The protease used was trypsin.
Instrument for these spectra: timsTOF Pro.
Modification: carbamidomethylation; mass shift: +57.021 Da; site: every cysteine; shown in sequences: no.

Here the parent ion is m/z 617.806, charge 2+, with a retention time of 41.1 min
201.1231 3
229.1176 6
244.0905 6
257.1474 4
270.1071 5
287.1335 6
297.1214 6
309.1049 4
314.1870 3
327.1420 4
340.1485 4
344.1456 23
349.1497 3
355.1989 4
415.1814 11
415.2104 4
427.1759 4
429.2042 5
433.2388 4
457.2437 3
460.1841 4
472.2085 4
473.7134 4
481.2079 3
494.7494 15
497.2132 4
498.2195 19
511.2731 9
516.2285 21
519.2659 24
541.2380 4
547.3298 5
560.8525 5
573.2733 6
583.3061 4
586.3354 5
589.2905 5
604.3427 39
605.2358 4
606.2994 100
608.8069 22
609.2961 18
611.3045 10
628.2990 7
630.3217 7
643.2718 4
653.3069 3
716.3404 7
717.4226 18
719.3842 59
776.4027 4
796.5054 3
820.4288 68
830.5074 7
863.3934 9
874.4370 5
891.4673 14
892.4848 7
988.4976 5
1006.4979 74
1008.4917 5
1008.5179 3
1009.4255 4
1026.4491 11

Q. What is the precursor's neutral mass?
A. The neutral mass is 1233.597 Da, from (m/z − 1.00728) × 2.

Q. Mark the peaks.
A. a2 (201.1231) | b2 (229.1176) | b3 (344.1456) | b4 (415.1814) | y3-NH3 (415.2104) | y9-H2O^2+ (494.7494) | b5-H2O (498.2195) | b5 (516.2285) | y4 (519.2659) | y5 (606.2994) | prec-NH3^2+ (609.2961) | b6-H2O (611.3045) | b7 (716.3404) | y6 (719.3842) | y7 (820.4288) | y8-NH3 (874.4370) | y8 (891.4673) | y9 (1006.4979)

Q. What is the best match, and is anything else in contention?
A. DLDATLSSAWR - 99%